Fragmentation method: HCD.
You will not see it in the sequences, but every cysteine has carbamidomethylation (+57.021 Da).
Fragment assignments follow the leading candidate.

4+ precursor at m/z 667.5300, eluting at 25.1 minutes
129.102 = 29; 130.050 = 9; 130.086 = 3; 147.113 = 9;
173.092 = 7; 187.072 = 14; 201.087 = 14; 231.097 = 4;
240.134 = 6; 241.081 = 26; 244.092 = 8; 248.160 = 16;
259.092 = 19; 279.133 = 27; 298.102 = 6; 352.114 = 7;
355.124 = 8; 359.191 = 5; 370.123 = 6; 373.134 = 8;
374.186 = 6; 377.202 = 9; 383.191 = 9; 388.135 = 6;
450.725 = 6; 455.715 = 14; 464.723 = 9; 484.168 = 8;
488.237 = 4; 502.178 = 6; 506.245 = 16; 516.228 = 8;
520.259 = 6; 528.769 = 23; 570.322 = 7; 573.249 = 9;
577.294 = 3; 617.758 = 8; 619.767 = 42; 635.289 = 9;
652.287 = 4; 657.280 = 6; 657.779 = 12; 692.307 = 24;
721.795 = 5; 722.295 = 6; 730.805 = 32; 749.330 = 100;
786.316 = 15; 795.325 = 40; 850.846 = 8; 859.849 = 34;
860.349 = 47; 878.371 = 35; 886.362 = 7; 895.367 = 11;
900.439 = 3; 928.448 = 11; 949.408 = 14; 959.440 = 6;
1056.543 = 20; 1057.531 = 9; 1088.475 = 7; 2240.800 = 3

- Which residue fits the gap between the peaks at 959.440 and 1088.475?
  Measured gap 129.035 versus residue mass 129.043: a match to glutamate (E).

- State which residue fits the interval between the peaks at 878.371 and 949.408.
  The difference is 71.037, which corresponds to alanine (A), residue mass 71.037.

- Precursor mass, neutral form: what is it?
  Mass (neutral) 2666.091 Da, computed as (m/z − 1.00728) × 4.

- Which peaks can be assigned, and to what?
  {"y1 +K": 147.113, "y2 +T": 248.160, "y3 +E": 377.202, "y4 +E": 506.245, "y5 +E": 635.289, "y6 +G": 692.307, "y7 +G": 749.330, "y8 +E": 878.371, "y9 +A": 949.408, "b4": 516.228, "b5 +G": 573.249, "b8 +KEE": 959.440, "b9 +E": 1088.475, "b13 2+": 730.805, "b14 2+ +E": 795.325, "b15 2+ +E": 859.849, "b16 2+ +A": 895.367, "y1-H2O": 129.102, "y1-NH3": 130.086, "y4-H2O": 488.237, "b2-H2O": 240.134, "b12-H2O 2+": 657.280, "b13-H2O 2+": 721.795, "b13-NH3 2+": 722.295, "b14-H2O 2+": 786.316, "b15-H2O 2+": 850.846, "b16-H2O 2+": 886.362, "a3": 359.191, "internal EA-CO": 173.092, "internal EG": 187.072, "internal EA": 201.087, "internal ET": 231.097, "internal EE-H2O": 241.081, "internal EGG": 244.092, "internal EE": 259.092, "internal EEE-H2O": 370.123, "internal EEGG": 373.134, "internal EEE": 388.135, "b15 2+ isotope": 860.349}

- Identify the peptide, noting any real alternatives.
  KEEEGKEEEGGEEEEAEGGEEETK
Confidence in the match: secure